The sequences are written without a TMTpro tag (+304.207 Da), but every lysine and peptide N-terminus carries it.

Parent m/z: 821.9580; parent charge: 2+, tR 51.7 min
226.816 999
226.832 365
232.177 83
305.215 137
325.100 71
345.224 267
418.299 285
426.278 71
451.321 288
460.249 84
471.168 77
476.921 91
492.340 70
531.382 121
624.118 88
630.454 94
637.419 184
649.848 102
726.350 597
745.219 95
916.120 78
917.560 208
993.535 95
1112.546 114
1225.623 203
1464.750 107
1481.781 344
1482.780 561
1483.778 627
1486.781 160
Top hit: IIVATDHEDVAR (confident)
PTMs: only the fixed ones; Precursor error: +0.2 ppm; Residues the ladder does not order: A4-D6, H7-E8, V10-R12
Identified fragments:
345.22: y3
460.25: y4
726.35: y6
1112.55: y10
1225.62: y11
418.30: b1
531.38: b2
630.45: b3
917.56: b6
649.85: b9++
305.22: tag ion

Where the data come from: Peptides were produced with trypsin as the protease. What were the spectra measured on? Orbitrap Fusion Lumos.